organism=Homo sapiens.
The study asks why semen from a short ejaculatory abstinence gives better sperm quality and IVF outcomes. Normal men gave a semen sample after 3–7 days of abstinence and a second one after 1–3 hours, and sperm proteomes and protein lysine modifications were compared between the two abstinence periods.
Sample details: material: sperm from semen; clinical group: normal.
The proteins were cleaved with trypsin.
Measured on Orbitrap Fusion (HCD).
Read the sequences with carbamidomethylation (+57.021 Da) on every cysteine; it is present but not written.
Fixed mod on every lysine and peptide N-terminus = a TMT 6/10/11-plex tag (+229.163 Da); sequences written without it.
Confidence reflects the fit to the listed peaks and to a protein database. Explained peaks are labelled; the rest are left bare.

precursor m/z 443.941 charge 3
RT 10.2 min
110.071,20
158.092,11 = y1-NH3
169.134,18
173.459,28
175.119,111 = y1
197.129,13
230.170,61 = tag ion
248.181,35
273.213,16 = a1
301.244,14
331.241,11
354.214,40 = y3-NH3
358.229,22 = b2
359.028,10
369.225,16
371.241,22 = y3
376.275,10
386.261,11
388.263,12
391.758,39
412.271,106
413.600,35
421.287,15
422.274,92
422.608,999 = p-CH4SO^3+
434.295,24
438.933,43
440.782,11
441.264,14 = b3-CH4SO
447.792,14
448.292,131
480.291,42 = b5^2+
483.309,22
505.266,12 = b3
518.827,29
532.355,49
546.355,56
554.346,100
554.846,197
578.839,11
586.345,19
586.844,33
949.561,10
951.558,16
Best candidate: AGM(ox)PKPVR (90%)
PTMs: oxidation on M3
Explained intensity: 52%
Cleavages seen: 4 of 7
Taxon: Homo sapiens
Measured neutral mass: 1328.801 Da